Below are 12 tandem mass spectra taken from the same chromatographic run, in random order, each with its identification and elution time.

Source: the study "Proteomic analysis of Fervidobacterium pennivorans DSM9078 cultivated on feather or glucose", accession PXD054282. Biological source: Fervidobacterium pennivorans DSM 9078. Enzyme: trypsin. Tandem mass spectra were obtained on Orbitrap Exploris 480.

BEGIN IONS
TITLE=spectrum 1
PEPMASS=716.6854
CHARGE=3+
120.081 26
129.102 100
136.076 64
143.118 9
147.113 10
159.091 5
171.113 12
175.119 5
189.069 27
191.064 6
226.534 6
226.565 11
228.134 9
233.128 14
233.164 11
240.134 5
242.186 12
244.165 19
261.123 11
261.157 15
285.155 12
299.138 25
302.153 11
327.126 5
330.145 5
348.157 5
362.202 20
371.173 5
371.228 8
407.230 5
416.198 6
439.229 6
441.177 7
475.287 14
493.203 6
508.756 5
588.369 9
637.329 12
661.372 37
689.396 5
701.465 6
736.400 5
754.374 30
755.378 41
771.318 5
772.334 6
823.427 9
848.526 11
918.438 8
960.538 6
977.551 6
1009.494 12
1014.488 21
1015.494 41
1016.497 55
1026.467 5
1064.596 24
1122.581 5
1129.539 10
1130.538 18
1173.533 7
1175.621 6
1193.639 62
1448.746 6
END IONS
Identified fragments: y1 +K = 147.113; y2 +N = 261.157; y3 +T = 362.202; y5 +FQ = 637.329; y6 +V = 736.400; y7 +S = 823.427; y9 +GE = 1009.494; y10 +L = 1122.581; y13 +PTQ = 1448.746; b3 +YYN = 441.177; b8 = 1026.467; y1-H2O = 129.102; a2 = 299.138; immonium F = 120.081; immonium Y = 136.076
Matches:
* YYNMKPTQLGESVFQTNK, 0.99
Likely also present: MGINPYPYSYPK, 2+, precursor 715.34. Ions: b2 = 189.069; y2 = 244.165; b3 = 302.153; y3 = 407.230; b4 = 416.198; y6 = 754.374; y8 = 1014.488
tR = 61.2 min

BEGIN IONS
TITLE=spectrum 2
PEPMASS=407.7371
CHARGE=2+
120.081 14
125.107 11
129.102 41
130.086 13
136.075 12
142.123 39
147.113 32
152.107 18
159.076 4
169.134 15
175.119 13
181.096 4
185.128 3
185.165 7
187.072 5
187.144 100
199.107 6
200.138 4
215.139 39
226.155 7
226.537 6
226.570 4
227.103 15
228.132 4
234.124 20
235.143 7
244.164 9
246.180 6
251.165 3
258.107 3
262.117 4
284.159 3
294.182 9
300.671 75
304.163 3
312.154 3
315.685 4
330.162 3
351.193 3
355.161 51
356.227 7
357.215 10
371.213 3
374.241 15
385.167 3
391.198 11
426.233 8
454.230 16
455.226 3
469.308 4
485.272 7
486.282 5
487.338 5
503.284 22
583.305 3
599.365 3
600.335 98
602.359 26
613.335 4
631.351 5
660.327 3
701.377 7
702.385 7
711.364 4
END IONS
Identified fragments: y1 +K = 147.113; y2 +V = 246.180; y3 +Q = 374.241; y4 +E = 503.284; y5 +P = 600.335; y5++ = 300.671; y6 +T = 701.377; y6++ = 351.193; b2 +LT = 215.139; y1-H2O = 129.102; y1-NH3 = 130.086; y3-H2O = 356.227; y3-NH3 = 357.215; y4-H2O = 485.272; y5-NH3 = 583.305; b3-H2O = 294.182; a2 = 187.144; internal TP-H2O = 181.096; internal TP = 199.107; internal QV-CO = 200.138; internal PE = 227.103; internal QV = 228.132; internal EQ = 258.107; internal PEQ = 355.161; internal PEQV = 454.230
Matches:
* LTPEQVK, 0.99
tR = 19.9 min

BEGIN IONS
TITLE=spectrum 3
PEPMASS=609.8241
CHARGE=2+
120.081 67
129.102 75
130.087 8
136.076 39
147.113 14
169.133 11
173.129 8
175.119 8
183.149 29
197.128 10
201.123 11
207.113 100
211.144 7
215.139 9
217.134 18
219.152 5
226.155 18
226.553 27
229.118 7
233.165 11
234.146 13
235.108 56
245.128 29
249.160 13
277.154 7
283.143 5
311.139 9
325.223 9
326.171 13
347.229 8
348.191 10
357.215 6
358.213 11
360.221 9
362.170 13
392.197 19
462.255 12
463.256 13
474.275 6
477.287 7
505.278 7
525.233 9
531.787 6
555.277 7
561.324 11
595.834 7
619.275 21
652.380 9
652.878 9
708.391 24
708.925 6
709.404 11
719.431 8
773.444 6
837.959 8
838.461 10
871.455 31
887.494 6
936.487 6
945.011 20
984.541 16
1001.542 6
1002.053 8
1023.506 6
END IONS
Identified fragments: y1 +K = 147.113; y2 +S = 234.146; y3 +I = 347.229; y4 +D = 462.255; y5 +V = 561.324; y6 +F = 708.391; y7 +Y = 871.455; y8 +L = 984.541; b2 +SF = 235.108; b3 +L = 348.191; y1-H2O = 129.102; y1-NH3 = 130.087; a2 = 207.113; internal IS-CO = 173.129; internal IS = 201.123; internal DI = 229.118; internal LY-CO = 249.160; internal LY = 277.154; internal YF-CO = 283.143; internal YF = 311.139; internal FVD = 362.170; internal YFVD = 525.233; immonium F = 120.081; immonium Y = 136.076
Matches:
* SFLYFVDISK, 0.99
tR = 90.6 min

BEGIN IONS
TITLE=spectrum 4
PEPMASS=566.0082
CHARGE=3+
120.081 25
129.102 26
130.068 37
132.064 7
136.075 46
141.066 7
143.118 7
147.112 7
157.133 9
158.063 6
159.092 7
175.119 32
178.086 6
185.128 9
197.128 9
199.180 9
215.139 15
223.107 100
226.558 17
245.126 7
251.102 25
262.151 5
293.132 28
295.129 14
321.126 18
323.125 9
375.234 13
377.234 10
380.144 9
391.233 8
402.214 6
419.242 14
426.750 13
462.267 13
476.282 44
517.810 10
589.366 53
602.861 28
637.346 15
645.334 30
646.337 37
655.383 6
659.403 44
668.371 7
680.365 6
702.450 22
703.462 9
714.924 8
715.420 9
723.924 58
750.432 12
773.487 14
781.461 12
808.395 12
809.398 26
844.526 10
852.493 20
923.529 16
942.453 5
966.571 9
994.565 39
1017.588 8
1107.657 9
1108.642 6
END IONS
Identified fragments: y1 +R = 175.119; y2 +S = 262.151; y3 +L = 375.234; y4 +T = 476.282; y5 +I = 589.366; y6 +I = 702.450; y7 +A = 773.487; y8 +A = 844.526; b6 = 668.371; b7 +I = 781.461; b7++ = 391.233; b8 +A = 852.493; b8++ = 426.750; b9 +A = 923.529; b9++ = 462.267; b10 +A = 994.565; b11 +I = 1107.657; y2-NH3 = 245.126; a10 = 966.571
Matches:
* APLRETIAAAIITLSR, 0.99
tR = 88.6 min

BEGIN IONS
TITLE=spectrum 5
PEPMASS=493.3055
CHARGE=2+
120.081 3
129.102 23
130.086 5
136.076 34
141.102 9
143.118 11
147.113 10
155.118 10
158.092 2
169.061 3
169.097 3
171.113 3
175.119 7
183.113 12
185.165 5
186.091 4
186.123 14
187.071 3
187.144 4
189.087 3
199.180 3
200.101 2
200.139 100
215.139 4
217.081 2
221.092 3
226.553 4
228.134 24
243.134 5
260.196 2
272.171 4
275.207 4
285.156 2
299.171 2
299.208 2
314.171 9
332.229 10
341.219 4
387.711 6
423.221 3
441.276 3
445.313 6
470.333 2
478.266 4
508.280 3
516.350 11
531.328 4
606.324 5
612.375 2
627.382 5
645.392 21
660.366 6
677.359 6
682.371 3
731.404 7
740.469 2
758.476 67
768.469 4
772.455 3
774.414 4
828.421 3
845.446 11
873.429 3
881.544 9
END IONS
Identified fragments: y1 +K = 147.113; y2 +K = 275.207; y3 +G = 332.229; y4 +L = 445.313; y5 +A = 516.350; y6 +E = 645.392; y7 +L = 758.476; b2 +NI = 228.134; b3 +L = 341.219; y1-H2O = 129.102; y1-NH3 = 130.086; y6-H2O = 627.382; y7-H2O = 740.469; a2 = 200.139; internal LG-CO = 143.118; internal LG = 171.113; internal GK = 186.123; internal LE-CO = 215.139; internal LE = 243.134; internal LGK = 299.208; internal LEA = 314.171
Matches:
* NILEALGKK, 0.99
Likely also present: EGLYGINAEEVKR, 3+, precursor 493.26. Ions: y1 = 175.119; b2 = 187.071; y4 = 531.328; y5 = 660.366; y6 = 731.404; y7 = 845.446
tR = 43.8 min

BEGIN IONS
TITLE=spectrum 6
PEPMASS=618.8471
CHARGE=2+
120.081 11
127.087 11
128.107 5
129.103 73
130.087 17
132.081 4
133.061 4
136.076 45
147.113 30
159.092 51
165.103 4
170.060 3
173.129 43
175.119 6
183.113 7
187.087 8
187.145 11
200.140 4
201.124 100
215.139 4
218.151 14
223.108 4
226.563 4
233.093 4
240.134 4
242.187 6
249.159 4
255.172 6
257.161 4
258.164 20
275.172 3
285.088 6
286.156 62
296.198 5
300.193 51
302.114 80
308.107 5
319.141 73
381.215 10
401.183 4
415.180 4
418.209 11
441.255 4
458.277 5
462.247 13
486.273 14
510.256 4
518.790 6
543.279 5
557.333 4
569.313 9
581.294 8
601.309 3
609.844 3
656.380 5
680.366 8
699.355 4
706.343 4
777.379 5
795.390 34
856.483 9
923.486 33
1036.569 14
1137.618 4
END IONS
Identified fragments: y1 +K = 147.113; y2 +A = 218.151; y3 +Y = 381.215; y4 +E = 510.256; y5 +A = 581.294; y6 +V = 680.366; y7 +D = 795.390; y8 +K = 923.486; y8++ = 462.247; y9 +I = 1036.569; y9++ = 518.790; y10 +T = 1137.618; y10++ = 569.313; b2 +VT = 201.124; b5 +IKD = 557.333; b8 +VAE = 856.483; y1-H2O = 129.103; y1-NH3 = 130.087; y2-H2O = 200.140; y7-H2O = 777.379; b2-H2O = 183.113; b3-H2O = 296.198; a2 = 173.129; prec-H2O++ = 609.844; internal TI-CO = 187.145; internal TI = 215.139; internal IK = 242.187; immonium Y = 136.076
Matches:
* VTIKDVAEYAK, 0.99
tR = 47.1 min

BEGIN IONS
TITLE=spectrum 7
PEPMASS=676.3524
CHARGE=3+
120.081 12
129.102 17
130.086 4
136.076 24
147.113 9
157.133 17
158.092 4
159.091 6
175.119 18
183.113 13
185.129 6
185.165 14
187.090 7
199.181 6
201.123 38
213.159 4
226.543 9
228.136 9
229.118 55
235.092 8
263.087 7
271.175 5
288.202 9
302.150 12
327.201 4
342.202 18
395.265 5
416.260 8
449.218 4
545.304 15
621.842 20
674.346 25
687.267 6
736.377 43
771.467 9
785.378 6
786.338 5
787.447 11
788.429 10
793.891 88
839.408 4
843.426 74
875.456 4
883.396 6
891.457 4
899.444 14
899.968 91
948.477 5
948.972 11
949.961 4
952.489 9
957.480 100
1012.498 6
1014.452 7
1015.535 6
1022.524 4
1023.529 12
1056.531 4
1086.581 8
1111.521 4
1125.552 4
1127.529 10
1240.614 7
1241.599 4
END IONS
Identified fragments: y1 +R = 175.119; y2 +I = 288.202; y3 +Q = 416.260; y4 +E = 545.304; y5 +E = 674.346; y8 +DLI = 1015.535; y9 +A = 1086.581; y10++ +R = 621.842; y12++ +ND = 736.377; y13++ +D = 793.891; y14++ +V = 843.426; y15++ +L = 899.968; y16++ +D = 957.480; b2 +ID = 229.118; b3 +L = 342.202; b9 = 1012.498; b10 +D = 1127.529; b11 +L = 1240.614; y1-NH3 = 158.092; y2-NH3 = 271.175; y15-NH3++ = 891.457; y16-H2O++ = 948.477; y16-NH3++ = 948.972; a2 = 201.123; internal LV-CO = 185.165; internal LV = 213.159
Matches:
* IDLVDNDRADLIEEQIR, 0.99
Likely also present: GGLVAYLGTNDLR, 2+, precursor 674.86. Ions: b3 = 228.136; b4 = 327.201; y7 = 788.429; y9 = 1022.524
tR = 71.8 min

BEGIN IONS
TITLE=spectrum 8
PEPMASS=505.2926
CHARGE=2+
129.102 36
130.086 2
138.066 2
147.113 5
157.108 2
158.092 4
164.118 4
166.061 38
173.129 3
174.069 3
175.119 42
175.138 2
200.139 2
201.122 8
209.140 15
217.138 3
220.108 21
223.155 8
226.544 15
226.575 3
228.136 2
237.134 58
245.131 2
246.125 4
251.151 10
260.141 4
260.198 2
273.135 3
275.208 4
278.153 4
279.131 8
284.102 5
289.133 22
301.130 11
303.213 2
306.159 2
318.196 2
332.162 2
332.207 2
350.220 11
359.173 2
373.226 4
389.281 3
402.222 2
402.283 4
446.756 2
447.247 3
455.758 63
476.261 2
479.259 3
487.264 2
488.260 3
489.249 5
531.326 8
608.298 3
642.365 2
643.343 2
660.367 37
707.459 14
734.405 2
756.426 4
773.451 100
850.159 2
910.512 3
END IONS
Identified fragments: y1 +R = 175.119; y2 +K = 303.213; y3 +V = 402.283; y4 +E = 531.326; y5 +E = 660.367; y6 +L = 773.451; y7 +H = 910.512; y7++ = 455.758; b2 +VH = 237.134; b3 +L = 350.220; b4 +E = 479.259; b5 +E = 608.298; y1-H2O = 157.108; y1-NH3 = 158.092; y5-NH3 = 643.343; y6-NH3 = 756.426; y7-H2O++ = 446.756; y7-NH3++ = 447.247; b3-H2O = 332.207; a2 = 209.140; internal HL-CO = 223.155; internal HL = 251.151
Matches:
* VHLEEVKR, 0.99
tR = 16.7 min

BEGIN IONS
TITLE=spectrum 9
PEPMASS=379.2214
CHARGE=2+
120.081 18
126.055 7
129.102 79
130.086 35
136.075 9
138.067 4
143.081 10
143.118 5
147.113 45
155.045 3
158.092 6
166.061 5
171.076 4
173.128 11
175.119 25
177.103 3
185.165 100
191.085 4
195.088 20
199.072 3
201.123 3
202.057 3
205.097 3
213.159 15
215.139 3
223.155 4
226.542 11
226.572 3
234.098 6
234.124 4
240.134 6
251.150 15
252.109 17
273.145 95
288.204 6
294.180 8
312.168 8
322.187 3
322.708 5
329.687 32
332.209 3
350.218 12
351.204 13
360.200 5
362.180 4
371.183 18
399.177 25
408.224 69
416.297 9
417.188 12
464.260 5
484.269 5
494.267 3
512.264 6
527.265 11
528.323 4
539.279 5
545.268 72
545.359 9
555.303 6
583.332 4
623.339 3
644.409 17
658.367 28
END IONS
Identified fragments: y1 +K = 147.113; y2 +F = 294.180; y3 +G = 351.204; y4 +G = 408.224; y5++ +H = 273.145; y6 +L = 658.367; y6++ = 329.687; b2 +VL = 213.159; b3 +H = 350.218; b5 +GG = 464.260; y1-H2O = 129.102; y1-NH3 = 130.086; b3-H2O = 332.209; a2 = 185.165; internal GF-CO = 177.103; internal HG = 195.088; internal GF = 205.097; internal LH-CO = 223.155; internal LH = 251.150; internal HGG = 252.109; internal HGGF = 399.177; immonium F = 120.081
Matches:
* VLHGGFK, 0.99
tR = 17.6 min

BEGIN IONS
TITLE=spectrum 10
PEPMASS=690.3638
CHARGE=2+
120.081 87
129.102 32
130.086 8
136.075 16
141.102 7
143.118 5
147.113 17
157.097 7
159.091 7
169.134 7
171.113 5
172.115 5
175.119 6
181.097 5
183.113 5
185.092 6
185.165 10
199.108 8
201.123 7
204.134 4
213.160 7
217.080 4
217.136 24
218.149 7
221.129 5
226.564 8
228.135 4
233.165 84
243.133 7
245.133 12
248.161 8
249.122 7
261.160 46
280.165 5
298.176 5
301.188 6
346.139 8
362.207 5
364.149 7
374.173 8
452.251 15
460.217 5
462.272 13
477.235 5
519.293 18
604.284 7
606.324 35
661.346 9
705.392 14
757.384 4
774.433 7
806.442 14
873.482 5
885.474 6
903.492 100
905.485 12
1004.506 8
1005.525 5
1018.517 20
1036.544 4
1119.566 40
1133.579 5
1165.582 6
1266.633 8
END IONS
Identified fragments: y1 +K = 147.113; y2 +A = 218.149; y4 +PF = 462.272; y5 +G = 519.293; y6 +S = 606.324; y7 +V = 705.392; y8 +T = 806.442; y9 +P = 903.492; y9++ = 452.251; y10 +D = 1018.517; y11 +T = 1119.566; y12 +F = 1266.633; b2 +IF = 261.160; b3 +T = 362.207; b4 +D = 477.235; y1-H2O = 129.102; y1-NH3 = 130.086; y2-NH3 = 201.123; y9-H2O = 885.474; a2 = 233.165; internal PT-CO = 171.113; internal PT-H2O = 181.097; internal PT = 199.108; internal TD = 217.080; internal FT-CO = 221.129; internal FT = 249.122; internal PTV-H2O = 280.165; internal PTV = 298.176; internal FTD-H2O = 346.139; internal FTD = 364.149; immonium F = 120.081
Matches:
* IFTDPTVSGPFAK, 0.99
Likely also present: MIEVMISGEQIK, 2+, precursor 689.36. Ions: b2 = 245.133; b3 = 374.173; b5 = 604.284; y6 = 661.346; y7 = 774.433; y10 = 1133.579
tR = 67.9 min

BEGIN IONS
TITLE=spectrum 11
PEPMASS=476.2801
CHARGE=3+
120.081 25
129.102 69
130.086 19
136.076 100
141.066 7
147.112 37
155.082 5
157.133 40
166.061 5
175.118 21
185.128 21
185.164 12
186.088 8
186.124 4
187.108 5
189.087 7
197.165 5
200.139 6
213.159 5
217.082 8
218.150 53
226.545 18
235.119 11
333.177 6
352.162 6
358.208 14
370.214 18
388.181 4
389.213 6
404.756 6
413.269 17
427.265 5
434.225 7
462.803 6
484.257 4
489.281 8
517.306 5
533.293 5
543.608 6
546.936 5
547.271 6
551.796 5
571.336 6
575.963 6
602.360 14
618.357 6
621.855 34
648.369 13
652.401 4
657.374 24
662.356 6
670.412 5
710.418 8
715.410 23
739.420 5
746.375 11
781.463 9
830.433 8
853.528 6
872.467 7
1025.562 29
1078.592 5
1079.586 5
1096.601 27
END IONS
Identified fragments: y1 +K = 147.112; y2 +A = 218.150; y3 +D = 333.177; y4 +T = 434.225; y5 +V = 533.293; y8 +PIE = 872.467; y10++ +LR = 571.336; y11++ +T = 621.855; y12++ +A = 657.374; b2 +LA = 185.128; y1-H2O = 129.102; y1-NH3 = 130.086; y2-H2O = 200.139; y12-H2O++ = 648.369; a2 = 157.133
Matches:
* LATLRPIEVTDAK, 0.99
tR = 45.7 min

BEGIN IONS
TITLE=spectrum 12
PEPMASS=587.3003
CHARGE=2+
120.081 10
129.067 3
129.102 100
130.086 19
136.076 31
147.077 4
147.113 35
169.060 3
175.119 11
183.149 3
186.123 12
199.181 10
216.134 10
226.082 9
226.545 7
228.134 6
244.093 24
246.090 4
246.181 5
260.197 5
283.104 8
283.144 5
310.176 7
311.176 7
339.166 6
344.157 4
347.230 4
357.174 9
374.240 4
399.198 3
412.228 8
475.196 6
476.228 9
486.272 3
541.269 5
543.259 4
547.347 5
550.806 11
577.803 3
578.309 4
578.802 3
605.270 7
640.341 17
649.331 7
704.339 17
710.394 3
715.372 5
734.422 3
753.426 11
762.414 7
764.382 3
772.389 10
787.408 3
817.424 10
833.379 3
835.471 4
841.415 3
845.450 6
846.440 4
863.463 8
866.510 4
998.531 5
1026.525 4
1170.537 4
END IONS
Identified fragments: y1 +R = 175.119; y4 +PM[+15.9949]G = 476.228; y5 +E = 605.270; y6 +V = 704.339; y7 +I = 817.424; b2 +EN = 244.093; b3 +I = 357.174; y4-CH4SO = 412.228; y5-CH4SO = 541.269; y6-CH4SO = 640.341; y6-NH3++ = 344.157; y7-CH4SO = 753.426; y8-CH4SO = 866.510; b2-H2O = 226.082; b3-H2O = 339.166
Matches:
* ENIIVEPM[+15.9949]GR, 0.99
tR = 38.7 min